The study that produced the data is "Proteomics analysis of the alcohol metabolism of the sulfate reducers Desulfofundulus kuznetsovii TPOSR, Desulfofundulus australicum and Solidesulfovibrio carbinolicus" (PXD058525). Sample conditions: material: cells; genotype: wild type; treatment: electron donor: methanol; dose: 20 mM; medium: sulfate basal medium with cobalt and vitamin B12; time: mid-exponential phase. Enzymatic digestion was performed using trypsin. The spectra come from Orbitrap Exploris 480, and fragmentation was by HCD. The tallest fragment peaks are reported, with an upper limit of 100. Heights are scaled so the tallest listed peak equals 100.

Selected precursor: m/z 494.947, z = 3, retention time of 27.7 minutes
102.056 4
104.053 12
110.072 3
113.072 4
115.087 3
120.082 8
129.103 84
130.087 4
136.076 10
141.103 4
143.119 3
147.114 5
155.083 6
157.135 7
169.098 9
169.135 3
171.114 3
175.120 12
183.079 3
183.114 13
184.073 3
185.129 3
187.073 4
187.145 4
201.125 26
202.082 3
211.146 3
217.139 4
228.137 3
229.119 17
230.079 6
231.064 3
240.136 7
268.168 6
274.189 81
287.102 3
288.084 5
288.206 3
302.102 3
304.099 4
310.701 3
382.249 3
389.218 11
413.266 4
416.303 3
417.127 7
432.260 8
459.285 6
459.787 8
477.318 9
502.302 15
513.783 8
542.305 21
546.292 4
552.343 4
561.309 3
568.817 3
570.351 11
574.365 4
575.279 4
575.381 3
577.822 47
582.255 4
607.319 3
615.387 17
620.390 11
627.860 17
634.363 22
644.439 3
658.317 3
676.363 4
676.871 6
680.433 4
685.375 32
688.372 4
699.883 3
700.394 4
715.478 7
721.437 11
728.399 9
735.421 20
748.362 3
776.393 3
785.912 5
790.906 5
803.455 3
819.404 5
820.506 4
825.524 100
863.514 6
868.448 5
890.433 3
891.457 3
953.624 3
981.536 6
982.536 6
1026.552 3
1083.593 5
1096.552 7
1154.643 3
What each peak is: 825.524 (y(7)); 274.189 (y(2)); 685.375 (y(12)++); 201.125 (a(2)); 627.860 (y(11)++); 229.119 (b(2)); 615.387 (y(5)); 502.302 (y(4)); 175.120 (y(1)); 570.351 (y(10)++); 389.218 (y(3)); 477.318 (y(8)++); 417.127 (internal DN(+0.98)GE); 982.536 (b(9) iso1); 676.871 (y(12)-NH3++); 981.536 (b(9)); 288.084 (internal DN(+0.98)G); 868.448 (b(8)); 413.266 (y(7)++); 102.056 (imm(E)); 552.343 (internal PLLLD); 676.363 (y(12)-H2O++); 302.102 (internal N(+0.98)GE); 953.624 (y(8)); 658.317 (b(6))
Leading candidate: LDN(+0.98)GEKPLLLDVR
Assignment confidence: very strong
PTMs: deamidation on N3
Calculated mass: 1481.8090 Da
Intensity explained: 43%
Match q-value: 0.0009
Observed mass: 1481.819 Da